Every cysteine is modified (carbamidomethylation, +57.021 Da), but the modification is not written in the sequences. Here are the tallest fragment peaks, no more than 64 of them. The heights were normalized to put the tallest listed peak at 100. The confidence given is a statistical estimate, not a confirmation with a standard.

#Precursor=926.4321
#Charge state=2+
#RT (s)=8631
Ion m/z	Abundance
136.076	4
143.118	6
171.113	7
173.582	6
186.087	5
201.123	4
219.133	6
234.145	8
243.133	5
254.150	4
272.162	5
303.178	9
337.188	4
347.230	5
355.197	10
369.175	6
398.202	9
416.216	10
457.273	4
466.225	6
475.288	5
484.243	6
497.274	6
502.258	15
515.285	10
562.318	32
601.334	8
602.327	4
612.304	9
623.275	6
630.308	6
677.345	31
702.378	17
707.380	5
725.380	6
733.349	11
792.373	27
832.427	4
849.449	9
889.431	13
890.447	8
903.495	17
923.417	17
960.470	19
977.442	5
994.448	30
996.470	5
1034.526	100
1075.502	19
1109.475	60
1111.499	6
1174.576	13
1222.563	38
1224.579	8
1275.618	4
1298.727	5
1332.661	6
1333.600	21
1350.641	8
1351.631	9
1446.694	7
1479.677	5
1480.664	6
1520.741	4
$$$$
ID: GLTTEQLDAMDN[Deamidated]SQLSK, 0.99
Modifications: deamidation on N12
Molecular formula: C75H126N20O32S
Calculated monoisotopic mass: 1850.8568 Da
Precursor error: -3.8 ppm
Backbone bonds with an ion: 14 of 16
Protein match: Large ribosomal subunit protein uL29 (rpmC, A0A0V8RY59)
Neutral mass: 1850.850 Da
Residues the ladder does not order: G1-L2, S16-K17
Labelled peaks: a(2) 143.118; b(2) 171.113; int. LS 201.123; y(2) 234.145; b(3)-H2O 254.150; b(3) 272.162; y(3) 347.230; b(4)-H2O 355.197; int. SQLS 416.216; y(4)-H2O 457.273; y(4) 475.288; b(5)-H2O 484.243; b(5) 502.258; y(5) 562.318; b(6)-H2O 612.304; b(6) 630.308; y(6) 677.345; b(7)-H2O 725.380; y(7) 792.373; y(8) 923.417; y(9)-NH3 977.442; y(9) 994.448; y(10) 1109.475; y(11) 1222.563; y(12)-NH3 1333.600; y(12) 1350.641; y(13) 1479.677

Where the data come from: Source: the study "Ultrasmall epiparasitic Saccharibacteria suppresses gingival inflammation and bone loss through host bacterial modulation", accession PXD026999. This one is from Schaalia odontolytica. The peptides come from proteins digested with trypsin. Data were collected on Orbitrap Fusion.